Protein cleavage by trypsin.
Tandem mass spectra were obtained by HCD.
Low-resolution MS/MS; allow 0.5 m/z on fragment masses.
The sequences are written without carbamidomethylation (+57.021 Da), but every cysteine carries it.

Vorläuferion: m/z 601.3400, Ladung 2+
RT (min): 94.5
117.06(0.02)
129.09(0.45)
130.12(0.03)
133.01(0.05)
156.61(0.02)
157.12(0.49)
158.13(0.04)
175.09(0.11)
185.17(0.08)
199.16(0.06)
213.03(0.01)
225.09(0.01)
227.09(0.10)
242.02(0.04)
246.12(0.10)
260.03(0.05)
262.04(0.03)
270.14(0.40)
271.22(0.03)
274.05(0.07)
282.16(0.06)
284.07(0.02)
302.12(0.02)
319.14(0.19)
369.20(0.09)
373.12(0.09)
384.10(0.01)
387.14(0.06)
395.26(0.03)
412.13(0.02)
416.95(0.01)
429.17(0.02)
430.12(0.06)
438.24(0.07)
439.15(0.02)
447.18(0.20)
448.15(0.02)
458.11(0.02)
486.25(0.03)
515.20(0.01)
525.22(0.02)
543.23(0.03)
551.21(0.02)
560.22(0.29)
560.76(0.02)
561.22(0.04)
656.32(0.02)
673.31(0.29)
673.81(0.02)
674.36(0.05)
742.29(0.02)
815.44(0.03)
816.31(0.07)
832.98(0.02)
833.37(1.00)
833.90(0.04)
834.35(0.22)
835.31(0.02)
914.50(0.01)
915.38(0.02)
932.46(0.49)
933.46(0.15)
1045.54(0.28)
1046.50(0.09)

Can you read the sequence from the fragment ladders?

The precursor ion (m/z 601.3400, charge 2+) has a neutral mass of 1200.665 Da.

y-ion series, C-terminus onward, starting at 19.018 (water plus a proton):
y1 175.09: +156.07 = R
y2 262.04: +86.95 = S
y3 319.14: +57.10 = G
y4 447.18: +128.04 = K/Q
y5 560.22: +113.04 = L/I
y6 673.31: +113.09 = L/I
y7 833.37: +160.06 = C(+57.02)
y8 932.46: +99.09 = V
y9 1045.54: +113.08 = L/I
Last y ion to whole peptide (MH+): 156.13 = a gap (could be R, or G + V, in either order)

Starting from a proton (1.007), the b series reads from the N-terminus:
b2 270.14: +269.13 = a gap (could be L/I + R, in either order)
b3 369.20: +99.06 = V

Putting the steps together: <156.13>LVCLL(K/Q)GSR. This is not a full sequence. I and L are not distinguished.

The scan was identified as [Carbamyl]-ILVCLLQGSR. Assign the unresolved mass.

The gap of 156.13 is [Carbamyl]-I, calculated 156.090.
The whole peptide comes to 1200.665 Da, against 1200.665 measured.

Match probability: 0.85
Annotated peaks: 129.09 = a1 | 157.12 = b1 or y1-H2O | 175.09 = y1 | 242.02 = a2 | 262.04 = y2 | 270.14 = b2 | 302.12 = y3-NH3 | 319.14 = y3 | 369.20 = b3 | 429.17 = y4-H2O | 430.12 = y4-NH3 | 447.18 = y4 | 448.15 = y4 iso1 | 543.23 = y5-NH3 | 560.22 = y5 | 673.31 = y6 | 815.44 = y7-H2O | 816.31 = y7-NH3 | 833.37 = y7 | 914.50 = y8-H2O | 915.38 = y8-NH3 | 932.46 = y8 | 933.46 = y8 iso1 | 1045.54 = y9 | 1046.50 = y9 iso1